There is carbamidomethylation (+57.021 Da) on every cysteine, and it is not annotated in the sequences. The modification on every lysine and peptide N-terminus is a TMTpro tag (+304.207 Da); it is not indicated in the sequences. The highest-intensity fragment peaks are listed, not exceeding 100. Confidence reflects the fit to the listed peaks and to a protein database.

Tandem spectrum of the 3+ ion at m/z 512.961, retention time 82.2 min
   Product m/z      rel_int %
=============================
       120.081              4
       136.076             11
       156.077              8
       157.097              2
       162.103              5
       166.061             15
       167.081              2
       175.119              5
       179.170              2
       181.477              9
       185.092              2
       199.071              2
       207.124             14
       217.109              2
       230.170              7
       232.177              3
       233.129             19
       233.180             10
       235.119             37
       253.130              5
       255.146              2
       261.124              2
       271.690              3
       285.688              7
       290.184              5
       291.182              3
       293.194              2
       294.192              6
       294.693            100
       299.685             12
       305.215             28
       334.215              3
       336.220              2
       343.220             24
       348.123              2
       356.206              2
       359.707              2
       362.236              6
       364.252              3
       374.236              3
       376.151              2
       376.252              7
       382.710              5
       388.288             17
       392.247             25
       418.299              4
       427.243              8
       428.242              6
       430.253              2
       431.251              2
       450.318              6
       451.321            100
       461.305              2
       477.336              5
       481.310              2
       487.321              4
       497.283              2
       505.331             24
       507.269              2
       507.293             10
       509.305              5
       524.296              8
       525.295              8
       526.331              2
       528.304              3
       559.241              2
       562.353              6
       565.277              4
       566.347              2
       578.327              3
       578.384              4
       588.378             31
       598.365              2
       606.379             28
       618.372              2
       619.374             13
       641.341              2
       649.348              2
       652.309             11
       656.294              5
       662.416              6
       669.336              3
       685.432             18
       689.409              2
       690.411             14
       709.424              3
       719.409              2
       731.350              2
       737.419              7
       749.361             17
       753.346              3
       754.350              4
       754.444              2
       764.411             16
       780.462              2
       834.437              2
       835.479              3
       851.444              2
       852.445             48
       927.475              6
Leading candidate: SLTMDPHK [secure, 99%]
Formula: C55[13C]14H115N13[15N]4O19S
Explained intensity: 55%
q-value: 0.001
Identified fragments:
294.69 y2 2+
451.32 y1
852.45 b5
235.12 PH internal
588.38 y2
606.38 b3
305.22 whole tag
392.25 b1
505.33 b2
343.22 y3 2+
685.43 y3
207.12 PH-CO internal
737.42 b4
477.34 a2
578.38 a3
487.32 b2-H2O
364.25 a1
709.42 a4
348.12 TMD internal
834.44 b5-H2O
719.41 b4-H2O

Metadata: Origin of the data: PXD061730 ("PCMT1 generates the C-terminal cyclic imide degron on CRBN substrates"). Species listed for the study: Homo sapiens and Mus musculus. Conditions of this sample: run type: fraction series; material: hippocampus; tmt channels: wild type and Crbn knockout mice (4 each); fraction: 14. For digestion, trypsin was used. The mass spectrometer used was Orbitrap Eclipse, with HCD as the fragmentation method.